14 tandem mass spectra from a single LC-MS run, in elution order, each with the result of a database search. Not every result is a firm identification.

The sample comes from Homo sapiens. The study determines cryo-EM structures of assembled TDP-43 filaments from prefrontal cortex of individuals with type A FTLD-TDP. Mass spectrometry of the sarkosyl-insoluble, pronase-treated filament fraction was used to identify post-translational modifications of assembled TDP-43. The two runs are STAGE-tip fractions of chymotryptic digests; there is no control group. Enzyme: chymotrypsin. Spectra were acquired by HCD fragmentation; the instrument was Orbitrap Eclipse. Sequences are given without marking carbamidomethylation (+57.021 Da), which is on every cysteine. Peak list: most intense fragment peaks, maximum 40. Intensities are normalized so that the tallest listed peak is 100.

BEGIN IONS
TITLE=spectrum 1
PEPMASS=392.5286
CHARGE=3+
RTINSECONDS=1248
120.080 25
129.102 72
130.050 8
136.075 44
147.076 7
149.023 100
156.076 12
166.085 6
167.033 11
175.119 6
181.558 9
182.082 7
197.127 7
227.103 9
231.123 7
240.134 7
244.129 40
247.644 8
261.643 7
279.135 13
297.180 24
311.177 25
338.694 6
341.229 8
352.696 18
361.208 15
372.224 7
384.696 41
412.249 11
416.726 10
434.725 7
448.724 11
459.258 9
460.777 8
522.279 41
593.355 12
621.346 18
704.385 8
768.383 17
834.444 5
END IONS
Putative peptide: IDRHVM[+15.9949]QPY picked at isotope +1, probability 99%
Mods: oxidation on M6
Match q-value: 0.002
Annotation:
136.075: immonium Y
182.082: y1
261.643: b4++
279.135: y2
311.177: b5++
384.696: b6++
448.724: b7++
522.279: b4
593.355: a5
621.346: b5
704.385: b6-CH4SO
768.383: b6

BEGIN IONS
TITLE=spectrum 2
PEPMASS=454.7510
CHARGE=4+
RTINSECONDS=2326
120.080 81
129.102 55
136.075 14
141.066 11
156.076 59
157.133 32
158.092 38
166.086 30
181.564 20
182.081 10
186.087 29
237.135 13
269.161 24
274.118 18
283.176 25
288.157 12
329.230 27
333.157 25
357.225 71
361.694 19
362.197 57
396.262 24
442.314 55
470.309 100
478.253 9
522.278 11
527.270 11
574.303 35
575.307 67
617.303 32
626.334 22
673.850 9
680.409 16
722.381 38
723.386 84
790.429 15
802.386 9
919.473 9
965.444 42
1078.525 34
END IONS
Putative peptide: RTVIIGEQEHRIDLH, probability 99%
Mods: none
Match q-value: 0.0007
Annotation:
156.076: y1
269.161: y2
329.230: a3
357.225: b3
442.314: a4
470.309: b4
522.278: internal HRID
617.303: y10++
673.850: y11++
790.429: y6
919.473: y7

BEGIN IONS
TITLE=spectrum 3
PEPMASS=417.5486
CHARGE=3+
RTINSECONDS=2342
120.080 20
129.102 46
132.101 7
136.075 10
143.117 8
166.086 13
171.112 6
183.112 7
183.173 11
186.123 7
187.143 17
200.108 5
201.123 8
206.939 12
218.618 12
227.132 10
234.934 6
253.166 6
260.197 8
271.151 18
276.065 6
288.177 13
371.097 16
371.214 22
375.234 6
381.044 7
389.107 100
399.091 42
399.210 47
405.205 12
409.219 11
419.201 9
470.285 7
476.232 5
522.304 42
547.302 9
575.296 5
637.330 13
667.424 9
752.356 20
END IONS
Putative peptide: RNQVDDIRSF picked at isotope +1, probability 99%
Mods: none
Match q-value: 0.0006
Annotation:
120.080: immonium F
166.086: y1
200.108: b3++
271.151: b2
371.214: a3
399.210: b3
409.219: y3
522.304: y4
637.330: y5
752.356: y6

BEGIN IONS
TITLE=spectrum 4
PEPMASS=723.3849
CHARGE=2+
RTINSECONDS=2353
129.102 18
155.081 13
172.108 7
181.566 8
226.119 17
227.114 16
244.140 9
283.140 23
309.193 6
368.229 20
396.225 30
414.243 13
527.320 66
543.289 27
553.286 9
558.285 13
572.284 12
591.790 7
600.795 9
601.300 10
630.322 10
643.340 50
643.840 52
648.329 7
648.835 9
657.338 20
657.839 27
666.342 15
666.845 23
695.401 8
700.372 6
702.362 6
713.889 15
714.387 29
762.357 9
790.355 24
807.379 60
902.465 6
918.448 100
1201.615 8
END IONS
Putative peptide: SRVAESCKPGAGLL picked at isotope +1, probability 99%
Mods: only the fixed ones
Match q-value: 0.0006
Annotation:
155.081: internal PG
226.119: internal PGA
227.114: b2-NH3
244.140: b2
283.140: internal PGAG
396.225: internal PGAGL
414.243: b4
527.320: y6
543.289: b5
572.284: b11++
591.790: b12-H2O++
600.795: b12++
601.300: b12++ iso1
630.322: b6
648.329: b13-H2O++
648.835: b13-H2O++ iso1
657.338: b13++
657.839: b13++ iso1
762.357: a7
790.355: b7
918.448: b8
1201.615: y12

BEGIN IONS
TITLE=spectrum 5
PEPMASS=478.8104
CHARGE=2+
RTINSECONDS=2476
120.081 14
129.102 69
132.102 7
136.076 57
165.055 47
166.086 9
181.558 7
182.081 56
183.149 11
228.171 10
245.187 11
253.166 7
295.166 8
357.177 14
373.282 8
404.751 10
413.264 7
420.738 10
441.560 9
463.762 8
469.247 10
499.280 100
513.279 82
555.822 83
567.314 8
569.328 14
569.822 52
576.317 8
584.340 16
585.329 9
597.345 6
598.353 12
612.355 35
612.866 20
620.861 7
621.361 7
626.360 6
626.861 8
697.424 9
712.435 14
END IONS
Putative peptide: VKDLQKLL, probability 60%
Annotation:
132.102: y1
228.171: b2
245.187: y2
373.282: y3
404.751: b7-NH3++
413.264: b7++
567.314: b5-NH3
584.340: b5
712.435: b6

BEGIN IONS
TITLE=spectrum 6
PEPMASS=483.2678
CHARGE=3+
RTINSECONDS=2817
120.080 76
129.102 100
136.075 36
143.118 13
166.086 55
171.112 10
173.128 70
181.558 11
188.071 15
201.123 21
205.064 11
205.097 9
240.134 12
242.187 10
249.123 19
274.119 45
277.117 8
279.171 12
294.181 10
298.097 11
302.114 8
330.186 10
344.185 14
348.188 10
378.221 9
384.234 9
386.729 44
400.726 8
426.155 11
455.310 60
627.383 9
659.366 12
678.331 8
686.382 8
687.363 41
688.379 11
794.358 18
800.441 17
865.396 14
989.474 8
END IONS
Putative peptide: SLIKQGVNNAEKF, probability 85%
Mods: none
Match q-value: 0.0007
Annotation:
120.080: immonium F
166.086: y1
173.128: a2
201.123: b2
294.181: y2
627.383: b6
989.474: y9-NH3

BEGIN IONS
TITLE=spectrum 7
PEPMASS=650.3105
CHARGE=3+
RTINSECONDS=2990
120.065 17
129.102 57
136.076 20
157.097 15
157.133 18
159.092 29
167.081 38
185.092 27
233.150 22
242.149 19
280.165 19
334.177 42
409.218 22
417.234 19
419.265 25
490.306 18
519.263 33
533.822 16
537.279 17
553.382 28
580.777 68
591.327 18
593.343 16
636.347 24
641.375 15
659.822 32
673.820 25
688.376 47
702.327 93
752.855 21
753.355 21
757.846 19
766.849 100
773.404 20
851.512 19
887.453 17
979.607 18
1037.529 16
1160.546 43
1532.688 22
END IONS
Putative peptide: SAIHQVHNTGDWGEPSIT, probability 99%
Mods: none
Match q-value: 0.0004
Annotation:
120.065: y1
157.097: internal PS-CO
159.092: immonium W
167.081: internal PS-H2O
185.092: internal PS
233.150: y2
409.218: b4
417.234: y4
519.263: b5-H2O
537.279: b5
580.777: b11++
636.347: b6
673.820: b12++
702.327: b13++
757.846: b14-H2O++
766.849: b14++
773.404: b7
887.453: b8
1160.546: b11
1532.688: b14

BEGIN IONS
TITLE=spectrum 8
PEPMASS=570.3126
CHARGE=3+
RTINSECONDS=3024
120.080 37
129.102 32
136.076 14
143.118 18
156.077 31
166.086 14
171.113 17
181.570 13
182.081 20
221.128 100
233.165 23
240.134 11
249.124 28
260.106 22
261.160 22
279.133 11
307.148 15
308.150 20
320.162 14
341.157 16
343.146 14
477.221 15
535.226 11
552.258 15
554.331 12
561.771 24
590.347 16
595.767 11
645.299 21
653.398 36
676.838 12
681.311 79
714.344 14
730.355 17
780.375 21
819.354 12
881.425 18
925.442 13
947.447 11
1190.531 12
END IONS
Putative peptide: KTQPVVLGTASADHTAL, probability 90%
Mods: none
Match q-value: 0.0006
Annotation:
221.128: y4++
554.331: b5
653.398: b6
714.344: y7
925.442: y10-H2O

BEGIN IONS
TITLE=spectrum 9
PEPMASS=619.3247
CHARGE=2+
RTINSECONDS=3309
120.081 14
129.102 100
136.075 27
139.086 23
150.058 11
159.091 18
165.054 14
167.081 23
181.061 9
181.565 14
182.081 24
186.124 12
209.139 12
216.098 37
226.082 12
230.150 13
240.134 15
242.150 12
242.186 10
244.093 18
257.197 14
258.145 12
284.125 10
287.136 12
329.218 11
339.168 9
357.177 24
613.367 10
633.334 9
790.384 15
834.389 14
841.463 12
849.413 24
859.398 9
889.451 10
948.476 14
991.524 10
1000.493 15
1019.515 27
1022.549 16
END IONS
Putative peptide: SQAADQITKLY, probability 60%
Annotation:
136.075: immonium Y
182.081: y1
216.098: b2
287.136: b3
1022.549: y9

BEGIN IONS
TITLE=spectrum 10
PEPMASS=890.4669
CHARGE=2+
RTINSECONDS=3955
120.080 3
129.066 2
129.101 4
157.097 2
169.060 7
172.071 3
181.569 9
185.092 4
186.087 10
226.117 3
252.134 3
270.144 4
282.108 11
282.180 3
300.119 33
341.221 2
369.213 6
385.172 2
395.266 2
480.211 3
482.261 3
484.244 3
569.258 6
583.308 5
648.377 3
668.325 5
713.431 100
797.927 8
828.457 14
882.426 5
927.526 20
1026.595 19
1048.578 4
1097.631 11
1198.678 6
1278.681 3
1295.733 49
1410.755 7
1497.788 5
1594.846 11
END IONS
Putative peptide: GQPSDPTAVVDPQTRVL, probability 99%
Mods: none
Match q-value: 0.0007
Annotation:
157.097: internal PS-CO
169.060: b2-NH3
185.092: internal PS
186.087: b2
226.117: internal QP
252.134: internal PTA-H2O
270.144: internal PTA
282.108: internal PSD-H2O
300.119: internal PSD
369.213: internal PTAV
385.172: internal DPTA
569.258: internal PSDPTA
583.308: internal PTAVVD
713.431: y6
797.927: y15++
828.457: y7
927.526: y8
1026.595: y9
1097.631: y10
1198.678: y11
1295.733: y12
1410.755: y13
1497.788: y14
1594.846: y15

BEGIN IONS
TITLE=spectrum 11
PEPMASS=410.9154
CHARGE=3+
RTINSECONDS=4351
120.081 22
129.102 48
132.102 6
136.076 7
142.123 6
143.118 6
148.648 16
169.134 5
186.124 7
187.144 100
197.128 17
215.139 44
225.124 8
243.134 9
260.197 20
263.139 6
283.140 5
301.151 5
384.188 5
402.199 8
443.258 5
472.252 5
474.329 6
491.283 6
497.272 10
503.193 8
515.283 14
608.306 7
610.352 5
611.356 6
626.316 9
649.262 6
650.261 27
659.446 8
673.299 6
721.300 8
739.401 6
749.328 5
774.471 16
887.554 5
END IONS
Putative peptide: TIELDGKTIKL, probability 98%
Mods: none
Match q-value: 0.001
Annotation:
132.102: y1
186.124: internal GK
187.144: y3++
197.128: b2-H2O
215.139: b2
225.124: internal IE-H2O
243.134: internal IE
260.197: y2
301.151: internal DGK
402.199: internal DGKT
474.329: y4
659.446: y6
739.401: b7-H2O
774.471: y7
887.554: y8

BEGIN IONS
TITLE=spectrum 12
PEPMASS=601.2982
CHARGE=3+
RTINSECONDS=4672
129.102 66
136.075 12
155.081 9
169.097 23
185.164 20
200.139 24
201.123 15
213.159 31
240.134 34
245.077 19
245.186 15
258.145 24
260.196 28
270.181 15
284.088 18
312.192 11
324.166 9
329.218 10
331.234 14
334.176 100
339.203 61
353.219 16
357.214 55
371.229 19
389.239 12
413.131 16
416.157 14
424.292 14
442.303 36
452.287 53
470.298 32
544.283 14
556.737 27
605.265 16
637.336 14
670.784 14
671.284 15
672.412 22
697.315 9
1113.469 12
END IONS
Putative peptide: QGDEVSVHYDPMIAKL, probability 90%
Mods: none
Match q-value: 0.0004
Annotation:
136.075: immonium Y
260.196: y2
284.088: b3-NH3
324.166: internal SVH
331.234: y3
413.131: b4-NH3
416.157: internal HYD
544.283: y9++
556.737: b10-H2O++
605.265: b11-H2O++
637.336: y11++
670.784: b12-H2O++
671.284: b12-H2O++ iso1
672.412: y6
697.315: b7-H2O

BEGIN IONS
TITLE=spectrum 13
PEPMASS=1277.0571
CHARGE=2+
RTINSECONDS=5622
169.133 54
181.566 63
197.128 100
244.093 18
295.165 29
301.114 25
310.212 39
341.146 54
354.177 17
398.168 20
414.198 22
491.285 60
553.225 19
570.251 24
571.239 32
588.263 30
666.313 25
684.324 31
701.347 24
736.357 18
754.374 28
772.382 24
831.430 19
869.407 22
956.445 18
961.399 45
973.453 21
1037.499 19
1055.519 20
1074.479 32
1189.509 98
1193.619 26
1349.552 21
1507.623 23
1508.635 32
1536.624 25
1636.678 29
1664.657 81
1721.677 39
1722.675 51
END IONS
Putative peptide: AQGCRCVELDCWEGPGGEPVIY picked at isotope +1, probability 90%
Mods: only the fixed ones
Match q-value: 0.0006
Annotation:
244.093: internal GGE
295.165: y2
310.212: internal PVI
341.146: internal EGPG
491.285: y4
831.430: y8
961.399: b8
1074.479: b9
1189.509: b10
1349.552: b11
1664.657: b13
1721.677: b14
1722.675: b14 iso1

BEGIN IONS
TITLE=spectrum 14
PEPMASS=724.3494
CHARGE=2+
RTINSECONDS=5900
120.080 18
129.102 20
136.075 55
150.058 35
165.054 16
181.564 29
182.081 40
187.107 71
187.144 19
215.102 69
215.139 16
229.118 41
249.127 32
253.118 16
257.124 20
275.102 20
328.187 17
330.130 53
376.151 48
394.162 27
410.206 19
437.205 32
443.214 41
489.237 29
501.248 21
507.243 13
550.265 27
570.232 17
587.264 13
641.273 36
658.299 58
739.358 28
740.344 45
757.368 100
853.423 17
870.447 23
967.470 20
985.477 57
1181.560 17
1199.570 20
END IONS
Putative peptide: QQLGCAVIDVDVM, probability 99%
Mods: only the fixed ones
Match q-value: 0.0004
Annotation:
150.058: y1
187.107: internal DV-CO
215.102: internal DV
229.118: internal ID
249.127: y2
257.124: b2
328.187: internal VID
330.130: internal DVD
410.206: b4-NH3
443.214: internal IDVD
570.232: b5-NH3
587.264: b5
641.273: b6-NH3
658.299: b6
739.358: b7-H2O
740.344: b7-NH3
757.368: b7
853.423: b8-NH3
870.447: b8
967.470: b9-H2O
985.477: b9
1181.560: b11-H2O
1199.570: b11